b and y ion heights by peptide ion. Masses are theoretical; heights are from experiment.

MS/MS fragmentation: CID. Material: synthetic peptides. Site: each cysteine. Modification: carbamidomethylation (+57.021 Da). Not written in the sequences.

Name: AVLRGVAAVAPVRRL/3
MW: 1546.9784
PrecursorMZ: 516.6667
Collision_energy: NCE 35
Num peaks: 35
171.113 76 b_2
249.163 3 b_5(2+)
284.197 65 b_3
288.203 53 y_2
298.698 13 b_6(2+)
320.716 157 y_5(2+)
334.216 39 b_7(2+)
356.235 264 y_6(2+)
369.735 283 b_8(2+)
405.769 251 y_7(2+)
419.269 115 b_9(2+)
440.298 193 b_4
441.288 140 y_8(2+)
444.304 55 y_3
454.787 326 b_10(2+)
476.806 175 y_9(2+)
497.319 213 b_5
526.340 100 y_10(2+)
543.373 5 y_4
554.851 559 y_11(2+)
596.388 94 b_6
630.899 158 b_13(2+)
640.425 359 y_5
667.425 525 b_7
689.444 41 y_13(2+)
708.949 149 b_14(2+)
711.462 109 y_6
738.462 999 b_8
810.531 58 y_7
837.531 434 b_9
881.568 27 y_8
908.568 293 b_10
1104.689 6 b_12
1108.695 1 y_11
1260.790 3 b_13

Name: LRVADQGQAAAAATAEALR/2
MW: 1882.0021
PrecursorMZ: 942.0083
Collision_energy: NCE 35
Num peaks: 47
270.192 9 b_2
288.203 4 y_2
359.240 72 y_3
369.261 14 b_3
437.243 2 y_9(2+)
440.298 35 b_4
470.254 10 b_9(2+)
488.283 14 y_4
505.773 8 b_10(2+)
508.280 1 y_11(2+)
541.291 10 b_11(2+)
555.325 891 b_5
559.320 24 y_5
572.309 3 y_12(2+)
576.810 11 b_12(2+)
612.328 9 b_13(2+)
660.367 41 y_6
662.852 7 b_14(2+)
683.383 34 b_6
698.371 7 b_15(2+)
722.363 4 y_15(2+)
731.405 50 y_7
740.405 19 b_7
762.892 12 b_16(2+)
798.410 9 b_17(2+)
802.442 63 y_8
807.416 8 y_17(2+)
868.464 44 b_8
873.479 81 y_9
885.466 20 y_18(2+)
944.516 17 y_10
1010.538 48 b_10
1015.553 93 y_11
1081.575 55 b_11
1143.612 36 y_12
1152.612 51 b_12
1200.633 122 y_13
1223.649 49 b_13
1324.697 19 b_14
1328.692 999 y_14
1395.734 29 b_15
1443.719 50 y_15
1514.756 32 y_16
1524.776 147 b_16
1595.814 28 b_17
1613.824 50 y_17
1708.898 78 b_18

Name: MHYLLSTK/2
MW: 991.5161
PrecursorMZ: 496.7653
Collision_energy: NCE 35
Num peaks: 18
147.113 6 y_1
248.160 14 y_2
269.107 540 b_2
273.131 1 b_4(2+)
281.184 1 y_5(2+)
335.193 49 y_3
373.189 1 b_6(2+)
423.713 2 b_7(2+)
431.245 390 y_7(2+)
432.170 150 b_3
448.277 53 y_4
545.254 31 b_4
561.361 136 y_5
658.338 59 b_5
724.424 999 y_6
745.370 18 b_6
846.418 17 b_7
861.483 124 y_7

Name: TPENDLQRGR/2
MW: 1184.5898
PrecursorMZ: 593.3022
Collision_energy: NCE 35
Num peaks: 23
175.119 23 y_1
199.108 33 b_2
232.140 99 y_2
315.196 309 y_5(2+)
328.150 51 b_3
372.709 38 y_6(2+)
388.242 28 y_3
429.731 999 y_7(2+)
442.193 35 b_4
494.252 446 y_8(2+)
506.246 24 b_9(2+)
516.300 41 y_4
542.778 253 y_9(2+)
557.220 523 b_5
629.384 698 y_5
670.304 10 b_6
744.411 35 y_6
798.363 56 b_7
858.454 44 y_7
954.464 67 b_8
987.497 10 y_8
1011.485 68 b_9
1084.549 2 y_9

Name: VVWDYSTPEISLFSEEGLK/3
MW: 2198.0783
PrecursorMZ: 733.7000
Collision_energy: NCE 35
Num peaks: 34
260.197 10 y_2
288.155 22 y_5(2+)
317.218 29 y_3
385.223 46 b_3
405.206 67 y_7(2+)
446.261 70 y_4
461.748 58 y_8(2+)
500.250 39 b_4
505.264 102 y_9(2+)
561.806 156 y_10(2+)
575.304 204 y_5
626.327 29 y_11(2+)
662.336 696 y_6
663.314 433 b_5
674.853 113 y_12(2+)
725.377 192 y_13(2+)
809.404 999 y_7
850.425 93 y_15(2+)
851.393 39 b_7
907.938 105 y_16(2+)
922.488 122 y_8
948.446 42 b_8
1000.978 345 y_17(2+)
1009.520 516 y_9
1050.512 21 y_18(2+)
1077.489 35 b_9
1122.604 15 y_10
1190.573 12 b_10
1251.647 5 y_11
1277.605 21 b_11
1348.699 3 y_12
1390.689 15 b_12
1449.747 3 y_13
1699.843 4 y_15

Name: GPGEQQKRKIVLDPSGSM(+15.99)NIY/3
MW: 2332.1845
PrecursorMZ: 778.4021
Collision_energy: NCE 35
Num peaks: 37
295.165 12 y_2
341.146 7 b_4
363.182 2 b_7(2+)
409.208 4 y_3
441.233 6 b_8(2+)
469.204 4 b_5
505.281 11 b_9(2+)
556.244 4 y_4
561.823 29 b_10(2+)
597.263 13 b_6
611.357 68 b_11(2+)
643.276 13 y_5
667.899 158 b_12(2+)
700.297 17 y_6
725.358 999 b_7
725.412 999 b_13(2+)
787.329 3 y_7
817.455 65 b_15(2+)
845.965 68 b_16(2+)
881.459 6 b_8
884.382 395 y_8
889.481 71 b_17(2+)
962.999 220 b_18(2+)
997.030 36 y_17(2+)
999.409 64 y_9
1009.554 7 b_9
1020.021 610 b_19(2+)
1076.563 174 b_20(2+)
1090.062 10 y_19(2+)
1112.493 11 y_10
1122.638 2 b_10
1211.561 7 y_11
1221.706 8 b_11
1324.645 1 y_12
1334.790 2 b_12
1449.817 18 b_13
1452.740 1 y_13

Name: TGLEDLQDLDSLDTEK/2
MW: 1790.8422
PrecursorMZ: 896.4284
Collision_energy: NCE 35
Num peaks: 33
272.160 19 b_3
276.155 12 y_2
377.203 112 y_3
401.203 80 b_4
492.230 251 y_4
516.230 136 b_5
518.246 18 y_9(2+)
582.275 13 y_10(2+)
605.314 91 y_5
629.314 180 b_6
638.817 13 y_11(2+)
692.346 432 y_6
696.330 14 y_12(2+)
757.373 221 b_7
760.852 71 y_13(2+)
807.373 646 y_7
817.394 99 y_14(2+)
845.905 21 y_15(2+)
872.400 245 b_8
920.457 360 y_8
985.484 186 b_9
1035.484 999 y_9
1100.511 291 b_10
1163.543 701 y_10
1187.543 52 b_11
1276.627 378 y_11
1300.627 111 b_12
1391.654 464 y_12
1415.654 183 b_13
1516.701 32 b_14
1520.696 134 y_13
1633.780 4 y_14
1645.744 73 b_15